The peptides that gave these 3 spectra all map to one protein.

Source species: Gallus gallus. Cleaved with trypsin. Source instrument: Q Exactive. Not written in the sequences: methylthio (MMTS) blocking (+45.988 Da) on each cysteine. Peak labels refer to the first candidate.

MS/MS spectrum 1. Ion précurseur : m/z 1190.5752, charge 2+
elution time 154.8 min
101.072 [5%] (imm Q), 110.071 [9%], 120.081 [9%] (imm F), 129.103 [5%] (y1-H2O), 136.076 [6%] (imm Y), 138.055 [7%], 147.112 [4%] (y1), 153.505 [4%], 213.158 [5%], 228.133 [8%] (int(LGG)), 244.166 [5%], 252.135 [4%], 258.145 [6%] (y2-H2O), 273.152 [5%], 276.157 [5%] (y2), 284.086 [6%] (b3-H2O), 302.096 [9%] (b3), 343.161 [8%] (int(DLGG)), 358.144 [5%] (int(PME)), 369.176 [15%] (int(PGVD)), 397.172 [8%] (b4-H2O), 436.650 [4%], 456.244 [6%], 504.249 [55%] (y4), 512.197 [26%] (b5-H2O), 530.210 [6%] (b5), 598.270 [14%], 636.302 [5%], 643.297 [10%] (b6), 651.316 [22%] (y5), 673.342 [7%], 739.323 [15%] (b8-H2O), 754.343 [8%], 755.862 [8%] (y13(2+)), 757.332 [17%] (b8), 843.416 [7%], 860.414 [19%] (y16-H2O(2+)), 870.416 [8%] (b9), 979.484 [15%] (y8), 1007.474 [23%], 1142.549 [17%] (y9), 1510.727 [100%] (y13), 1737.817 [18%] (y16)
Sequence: EGDLDLGGLPGVDYSQLFPMEK, probability 99%

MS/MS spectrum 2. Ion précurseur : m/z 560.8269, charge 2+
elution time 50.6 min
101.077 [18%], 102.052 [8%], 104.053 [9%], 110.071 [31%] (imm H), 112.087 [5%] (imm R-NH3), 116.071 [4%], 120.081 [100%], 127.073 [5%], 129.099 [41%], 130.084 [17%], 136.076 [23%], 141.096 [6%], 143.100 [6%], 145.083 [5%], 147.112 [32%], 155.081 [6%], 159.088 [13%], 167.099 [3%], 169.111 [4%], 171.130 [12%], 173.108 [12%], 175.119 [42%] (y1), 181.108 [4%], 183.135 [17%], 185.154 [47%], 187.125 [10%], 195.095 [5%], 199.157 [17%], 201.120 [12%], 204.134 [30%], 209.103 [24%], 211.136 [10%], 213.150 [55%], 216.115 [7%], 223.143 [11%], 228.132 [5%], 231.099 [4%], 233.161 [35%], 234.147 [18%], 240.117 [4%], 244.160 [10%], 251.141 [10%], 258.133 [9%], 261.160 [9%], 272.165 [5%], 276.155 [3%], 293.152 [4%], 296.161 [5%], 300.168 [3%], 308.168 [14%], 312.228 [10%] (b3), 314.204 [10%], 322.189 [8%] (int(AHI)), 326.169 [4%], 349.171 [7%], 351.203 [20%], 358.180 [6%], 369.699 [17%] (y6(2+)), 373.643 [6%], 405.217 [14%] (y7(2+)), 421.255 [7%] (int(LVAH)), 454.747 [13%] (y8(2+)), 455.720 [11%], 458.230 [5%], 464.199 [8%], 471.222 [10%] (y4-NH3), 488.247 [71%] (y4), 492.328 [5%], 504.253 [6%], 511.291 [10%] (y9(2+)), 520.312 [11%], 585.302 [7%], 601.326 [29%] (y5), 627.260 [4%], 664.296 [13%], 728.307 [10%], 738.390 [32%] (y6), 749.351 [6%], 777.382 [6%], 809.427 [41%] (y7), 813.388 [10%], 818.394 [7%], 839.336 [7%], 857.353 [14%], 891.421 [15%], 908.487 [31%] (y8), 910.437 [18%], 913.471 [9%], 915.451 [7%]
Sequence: VLVAHIPSER, probability 99%

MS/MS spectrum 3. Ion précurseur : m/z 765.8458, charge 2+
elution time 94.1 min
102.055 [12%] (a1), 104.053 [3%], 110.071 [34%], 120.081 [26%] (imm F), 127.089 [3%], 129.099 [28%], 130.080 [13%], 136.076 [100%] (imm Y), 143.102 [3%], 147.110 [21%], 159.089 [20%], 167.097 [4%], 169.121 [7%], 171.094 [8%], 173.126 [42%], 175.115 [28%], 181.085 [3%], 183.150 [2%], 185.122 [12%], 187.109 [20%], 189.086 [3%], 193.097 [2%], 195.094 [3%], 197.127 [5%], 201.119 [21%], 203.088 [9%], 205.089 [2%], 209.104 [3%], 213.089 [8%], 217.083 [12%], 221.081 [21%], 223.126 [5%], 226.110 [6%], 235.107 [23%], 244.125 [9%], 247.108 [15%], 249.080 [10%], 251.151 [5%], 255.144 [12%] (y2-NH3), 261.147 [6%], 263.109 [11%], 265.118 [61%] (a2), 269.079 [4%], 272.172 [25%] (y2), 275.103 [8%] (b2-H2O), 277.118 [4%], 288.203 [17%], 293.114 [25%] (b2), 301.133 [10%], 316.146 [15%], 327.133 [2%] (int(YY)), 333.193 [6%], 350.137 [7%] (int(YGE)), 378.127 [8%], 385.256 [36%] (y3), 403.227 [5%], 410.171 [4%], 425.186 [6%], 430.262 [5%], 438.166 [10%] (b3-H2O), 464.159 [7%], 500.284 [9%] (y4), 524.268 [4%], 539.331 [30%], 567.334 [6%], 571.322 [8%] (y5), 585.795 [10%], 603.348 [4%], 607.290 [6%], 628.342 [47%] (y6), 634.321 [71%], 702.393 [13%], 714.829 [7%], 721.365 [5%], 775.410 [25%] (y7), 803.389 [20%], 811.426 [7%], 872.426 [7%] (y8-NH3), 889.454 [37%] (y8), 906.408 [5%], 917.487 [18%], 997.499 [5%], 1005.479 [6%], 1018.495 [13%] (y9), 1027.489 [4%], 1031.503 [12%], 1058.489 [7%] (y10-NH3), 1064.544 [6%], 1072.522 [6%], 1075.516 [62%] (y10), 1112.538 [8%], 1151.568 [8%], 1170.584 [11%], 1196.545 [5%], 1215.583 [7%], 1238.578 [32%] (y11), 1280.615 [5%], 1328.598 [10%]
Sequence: EYYGENFGADLPR, probability 99%

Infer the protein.
Phosphoenolpyruvate carboxykinase [GTP], mitochondrial (PCK2, P21642).

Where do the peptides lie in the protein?
VLVAHIPSER (236-245), EGDLDLGGLPGVDYSQLFPMEK (580-601), EYYGENFGADLPR (613-625).

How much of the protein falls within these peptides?
45 of 641 residues covered (7%).